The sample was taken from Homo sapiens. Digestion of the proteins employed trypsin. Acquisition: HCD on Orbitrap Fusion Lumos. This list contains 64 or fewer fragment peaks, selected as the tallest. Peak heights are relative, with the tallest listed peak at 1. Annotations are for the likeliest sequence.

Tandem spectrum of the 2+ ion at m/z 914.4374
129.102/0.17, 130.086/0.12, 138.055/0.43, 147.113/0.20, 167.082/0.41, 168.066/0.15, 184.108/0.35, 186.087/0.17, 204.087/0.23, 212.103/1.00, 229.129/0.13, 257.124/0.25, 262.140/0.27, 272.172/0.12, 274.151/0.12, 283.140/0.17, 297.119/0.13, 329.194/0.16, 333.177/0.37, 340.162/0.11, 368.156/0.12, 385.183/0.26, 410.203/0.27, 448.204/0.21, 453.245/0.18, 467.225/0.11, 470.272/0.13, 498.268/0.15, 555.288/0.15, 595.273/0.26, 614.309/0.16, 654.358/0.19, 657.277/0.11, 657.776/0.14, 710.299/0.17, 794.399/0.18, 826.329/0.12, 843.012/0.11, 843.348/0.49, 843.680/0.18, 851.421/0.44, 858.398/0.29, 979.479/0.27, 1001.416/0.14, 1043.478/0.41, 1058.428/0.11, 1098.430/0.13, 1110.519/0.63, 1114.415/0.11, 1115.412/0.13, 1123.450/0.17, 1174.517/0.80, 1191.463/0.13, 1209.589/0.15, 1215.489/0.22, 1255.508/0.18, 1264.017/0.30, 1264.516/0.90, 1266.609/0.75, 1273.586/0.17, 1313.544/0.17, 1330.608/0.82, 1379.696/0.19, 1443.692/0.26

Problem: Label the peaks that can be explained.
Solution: y13 at 1330.608, y11 at 1174.517, y13-CH4SO at 1266.609, y11-CH4SO at 1110.519, y9-CH4SO at 851.421, y10 at 1043.478, y8 at 858.398, y10-CH4SO at 979.479, y14 at 1443.692, b5 at 385.183, b4 at 257.124, y14-CH4SO at 1379.696, b8 at 654.358, y8-CH4SO at 794.399, internal QGP at 283.140, y12 at 1273.586, b3 at 186.087, y3 at 329.194, y6 at 614.309, b6 at 498.268, y12-CH4SO at 1209.589, b7 at 555.288, a6 at 470.272, a4 at 229.129, b5-NH3 at 368.156, y2 at 272.172

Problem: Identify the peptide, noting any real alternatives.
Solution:
#1 AGGAQLGVMQGPM(+15.99)GPMGPR	strong, 95%

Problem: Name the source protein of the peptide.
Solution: Collagen alpha-1(II) chain (COL2A1, P02458), residues 191 to 209.

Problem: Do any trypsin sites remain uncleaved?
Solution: No site was missed.

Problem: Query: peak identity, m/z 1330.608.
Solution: The annotation at m/z 1330.608 is y13, which stands for the last 13 residues (GVMQGPMGPMGPR), charge 1+.

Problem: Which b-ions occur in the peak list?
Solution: b3, b4, b5, b6, b7 and b8.